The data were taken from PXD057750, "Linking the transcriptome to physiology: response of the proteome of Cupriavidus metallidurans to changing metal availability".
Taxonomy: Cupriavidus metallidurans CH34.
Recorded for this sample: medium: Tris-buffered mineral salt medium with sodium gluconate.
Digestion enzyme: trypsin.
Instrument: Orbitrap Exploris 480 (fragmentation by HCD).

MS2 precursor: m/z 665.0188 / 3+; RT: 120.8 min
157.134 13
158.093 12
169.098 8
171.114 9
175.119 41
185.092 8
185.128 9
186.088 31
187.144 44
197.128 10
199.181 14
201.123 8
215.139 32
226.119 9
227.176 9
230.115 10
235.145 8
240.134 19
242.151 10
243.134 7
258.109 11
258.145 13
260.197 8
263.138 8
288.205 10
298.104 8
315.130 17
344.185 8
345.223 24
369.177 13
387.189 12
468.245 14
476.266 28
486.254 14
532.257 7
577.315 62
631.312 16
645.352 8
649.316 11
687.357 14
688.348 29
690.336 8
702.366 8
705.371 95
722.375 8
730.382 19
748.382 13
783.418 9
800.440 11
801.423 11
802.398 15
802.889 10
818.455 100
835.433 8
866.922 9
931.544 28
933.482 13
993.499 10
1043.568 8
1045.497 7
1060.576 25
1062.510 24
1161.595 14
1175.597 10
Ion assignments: 175.12 y1 +R | 288.21 y2 +L | 345.22 y3 +G | 476.27 y4 +M | 577.32 y5 +T | 705.37 y6 +Q | 818.46 y7 +L | 931.54 y8 +I | 1060.58 y9 +E | 258.15 b2 +EK | 387.19 b3 +E | 486.25 b4 +V | 649.32 b5 +Y | 748.38 b6 +V | 933.48 b8 +GQ | 1062.51 b9 +E | 1175.60 b10 +I | 158.09 y1-NH3 | 687.36 y6-H2O | 688.35 y6-NH3 | 344.19 y6-H2O++ | 800.44 y7-H2O | 801.42 y7-NH3 | 1043.57 y9-NH3 | 240.13 b2-H2O | 369.18 b3-H2O | 185.09 b3-H2O++ | 468.25 b4-H2O | 631.31 b5-H2O | 730.38 b6-H2O | 1045.50 b9-NH3 | 171.11 internal GL | 186.09 internal GQ | 199.18 internal IL-CO | 215.14 internal EI-CO | 227.18 internal IL | 230.12 internal QT | 235.15 internal VY-CO | 242.15 internal LQ | 243.13 internal EI | 258.11 internal QE | 263.14 internal VY | 315.13 internal GQE
Proposed peptide: EKEVYVGQEILQTMGLR
Certainty: 0.99
Mods: none | Monoisotopic mass: 1992.0350 Da | Share of listed intensity explained: 79% | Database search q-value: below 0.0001 | Observed mass: 1992.035 Da | Order taken from the database: E1-K2, G7-Q8